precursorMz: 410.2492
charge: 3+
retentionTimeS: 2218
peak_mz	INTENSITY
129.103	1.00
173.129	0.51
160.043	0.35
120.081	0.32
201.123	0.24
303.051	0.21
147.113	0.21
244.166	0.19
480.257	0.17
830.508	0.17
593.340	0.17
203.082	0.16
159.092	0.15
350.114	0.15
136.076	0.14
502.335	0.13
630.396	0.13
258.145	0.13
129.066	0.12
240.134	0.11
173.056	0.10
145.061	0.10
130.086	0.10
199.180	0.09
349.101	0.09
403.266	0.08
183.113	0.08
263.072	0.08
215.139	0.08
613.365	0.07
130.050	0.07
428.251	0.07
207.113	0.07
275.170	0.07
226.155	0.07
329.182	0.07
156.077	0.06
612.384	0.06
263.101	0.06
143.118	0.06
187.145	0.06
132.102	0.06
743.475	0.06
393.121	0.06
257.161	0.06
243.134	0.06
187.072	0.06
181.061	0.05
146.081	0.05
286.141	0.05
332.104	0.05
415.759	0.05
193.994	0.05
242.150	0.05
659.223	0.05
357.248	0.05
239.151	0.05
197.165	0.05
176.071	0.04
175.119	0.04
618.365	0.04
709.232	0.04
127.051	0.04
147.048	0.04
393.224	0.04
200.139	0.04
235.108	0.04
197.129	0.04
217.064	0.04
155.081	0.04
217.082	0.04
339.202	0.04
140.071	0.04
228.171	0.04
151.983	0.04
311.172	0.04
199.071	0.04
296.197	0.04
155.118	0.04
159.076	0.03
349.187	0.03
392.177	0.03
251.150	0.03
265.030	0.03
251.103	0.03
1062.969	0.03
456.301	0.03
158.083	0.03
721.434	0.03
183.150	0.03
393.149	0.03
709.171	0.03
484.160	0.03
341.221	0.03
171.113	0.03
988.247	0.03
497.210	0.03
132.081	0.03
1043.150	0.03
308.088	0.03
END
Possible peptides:
  DGLISLQVKQK, probability 0.99
Elemental formula: C54H97N15O17
Calculated mass: 1227.7187 Da
Error: +5.8 ppm
Intensity explained: 29%
Bond coverage: 9 of 10
Protein match: Pyruvate kinase PKM (PKM, P14618)
Residues: 178-188
Taxon: Homo sapiens
Termini: one end was not made by the enzyme
Stretches of unproven order: D1-G2
Ions assigned:
y1-H2O 129.103
y1-NH3 130.086
a2 145.061
y1 147.113
b2 173.056
y2-H2O 257.161
a3 258.145
y2 275.170
b3 286.141
y3 403.266
y7^2 415.759
y4 502.335
y5-NH3 613.365
y5 630.396
y6 743.475
y7 830.508

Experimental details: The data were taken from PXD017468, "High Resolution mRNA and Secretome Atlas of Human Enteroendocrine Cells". The sample material stems from Homo sapiens. Experimental condition: material: organoid conditioned medium; treatment: forskolin; dose: 10 µM; time: 24 h secretion after 5 days differentiation; extract: 10 kDa filtrate, endogenous peptides. The digestion used trypsin. Instrument and fragmentation method: Q Exactive HF, HCD.